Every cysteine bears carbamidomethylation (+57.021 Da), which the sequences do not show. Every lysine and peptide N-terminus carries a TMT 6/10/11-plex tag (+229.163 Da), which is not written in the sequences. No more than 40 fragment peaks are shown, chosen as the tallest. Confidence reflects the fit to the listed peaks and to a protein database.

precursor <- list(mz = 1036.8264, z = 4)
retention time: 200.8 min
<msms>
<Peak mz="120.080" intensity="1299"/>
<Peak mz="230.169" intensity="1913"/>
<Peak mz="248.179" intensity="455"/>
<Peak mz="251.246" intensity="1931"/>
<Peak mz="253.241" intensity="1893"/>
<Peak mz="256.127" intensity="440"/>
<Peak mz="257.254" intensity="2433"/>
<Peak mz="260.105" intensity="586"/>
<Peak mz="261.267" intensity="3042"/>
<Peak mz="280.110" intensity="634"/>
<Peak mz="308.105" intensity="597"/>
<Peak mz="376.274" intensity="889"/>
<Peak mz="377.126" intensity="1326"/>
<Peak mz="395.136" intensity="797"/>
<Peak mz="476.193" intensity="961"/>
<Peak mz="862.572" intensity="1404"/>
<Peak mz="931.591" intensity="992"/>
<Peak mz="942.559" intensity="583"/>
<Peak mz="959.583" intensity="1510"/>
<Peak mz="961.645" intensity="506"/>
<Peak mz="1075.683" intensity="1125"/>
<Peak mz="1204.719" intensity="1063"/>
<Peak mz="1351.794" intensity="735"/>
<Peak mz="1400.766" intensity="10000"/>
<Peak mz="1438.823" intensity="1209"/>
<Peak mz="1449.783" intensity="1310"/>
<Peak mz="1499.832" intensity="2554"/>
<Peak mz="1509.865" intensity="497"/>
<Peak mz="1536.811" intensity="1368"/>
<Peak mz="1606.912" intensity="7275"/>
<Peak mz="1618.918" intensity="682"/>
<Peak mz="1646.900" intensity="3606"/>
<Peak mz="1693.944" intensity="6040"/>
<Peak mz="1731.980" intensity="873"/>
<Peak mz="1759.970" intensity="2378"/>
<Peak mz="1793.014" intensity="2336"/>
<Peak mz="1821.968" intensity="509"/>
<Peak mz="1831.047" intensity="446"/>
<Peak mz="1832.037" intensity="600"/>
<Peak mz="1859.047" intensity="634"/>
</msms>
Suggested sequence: LRPLSYPQTDVFLVCFSVVSPASFENVKEK
P(correct): 0.99
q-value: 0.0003; Protein match: Cell division control protein 42 (MGAL_10B017043, A0A8B6BFM8); Location: 464-493; Taxon: Mytilus galloprovincialis; Residues the ladder does not order: L1-Y6, P7-D10, C15-V18, K28-E29
Labelled peaks: 120.080 is F immonium, 230.169 is intact tag, 256.127 is SPA internal, 260.105 is VC internal, 280.110 is CF-28 internal, 308.105 is CF internal, 376.274 is y1, 377.126 is CFS-18 internal, 395.136 is CFS internal, 862.572 is y3, 931.591 is a6, 942.559 is b6-17, 959.583 is b6, 961.645 is y4, 1075.683 is y5, 1204.719 is y6, 1351.794 is y7, 1400.766 is b10, 1438.823 is y8, 1499.832 is b11, 1509.865 is y9, 1606.912 is y10, 1646.900 is b12, 1693.944 is y11, 1731.980 is a13, 1759.970 is b13, 1793.014 is y12, 1831.047 is a14, 1832.037 is a14 M+1, 1859.047 is b14

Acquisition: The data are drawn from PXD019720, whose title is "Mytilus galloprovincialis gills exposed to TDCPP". This sample is of Mytilus galloprovincialis origin. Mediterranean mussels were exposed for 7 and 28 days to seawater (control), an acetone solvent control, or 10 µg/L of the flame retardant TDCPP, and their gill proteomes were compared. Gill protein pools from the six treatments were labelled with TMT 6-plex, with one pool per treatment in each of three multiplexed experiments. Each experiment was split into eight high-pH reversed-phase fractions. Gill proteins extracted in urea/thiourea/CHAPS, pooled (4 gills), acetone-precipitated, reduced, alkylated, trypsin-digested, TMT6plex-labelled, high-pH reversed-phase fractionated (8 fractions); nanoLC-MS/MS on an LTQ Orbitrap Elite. Conditions of this sample: run type: fraction series; material: gills; mixed conditions: control, solvent control (acetone) and TDCPP 10 µg/L at 7 and 28 days; extract: high pH reversed-phase peptide fraction; fraction: fraction 8. Protein cleavage by trypsin. The instrument used was LTQ Orbitrap Elite.